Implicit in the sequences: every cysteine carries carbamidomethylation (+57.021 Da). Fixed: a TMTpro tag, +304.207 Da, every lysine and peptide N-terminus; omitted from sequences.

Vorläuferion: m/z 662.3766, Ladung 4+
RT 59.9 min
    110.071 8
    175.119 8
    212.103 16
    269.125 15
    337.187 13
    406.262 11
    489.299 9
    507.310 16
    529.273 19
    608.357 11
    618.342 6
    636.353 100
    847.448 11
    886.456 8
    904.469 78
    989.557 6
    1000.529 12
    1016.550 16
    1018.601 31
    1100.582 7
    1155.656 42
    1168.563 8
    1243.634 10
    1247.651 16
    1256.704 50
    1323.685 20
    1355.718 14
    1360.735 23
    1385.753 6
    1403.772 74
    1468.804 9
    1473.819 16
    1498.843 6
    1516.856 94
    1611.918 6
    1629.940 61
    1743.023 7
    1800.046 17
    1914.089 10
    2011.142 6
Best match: TTEPNGLILFTHGKPQER, 99%
Chemical formula: C106[13C]14H194N28[15N]4O34
Monoisotopic mass: 2645.4786 Da
Precursor error: -0.5 ppm
Precursor neutral mass: 2645.477 Da
Fragment annotation:
* 110.071 = imm. H
* 175.119 = y1
* 212.103 = int(PN)
* 269.125 = int(PNG)
* 406.262 = b1
* 489.299 = b2-H2O
* 507.310 = b2
* 529.273 = y4
* 608.357 = a3
* 618.342 = b3-H2O
* 636.353 = b3
* 847.448 = b5
* 886.456 = b6-H2O
* 904.469 = b6
* 1000.529 = b7-NH3
* 1018.601 = y6
* 1155.656 = y7
* 1256.704 = y8
* 1385.753 = y9-H2O
* 1403.772 = y9
* 1473.819 = b11-H2O
* 1498.843 = y10-H2O
* 1516.856 = y10
* 1611.918 = y11-H2O
* 1629.940 = y11
* 1743.023 = y12
* 1800.046 = y13
* 1914.089 = y14
* 2011.142 = y15

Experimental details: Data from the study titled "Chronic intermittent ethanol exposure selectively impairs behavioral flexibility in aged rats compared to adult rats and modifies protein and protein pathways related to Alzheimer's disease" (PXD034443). The sample was prepared from Rattus norvegicus. Proteolysis was carried out with trypsin. The data come from Q Exactive HF.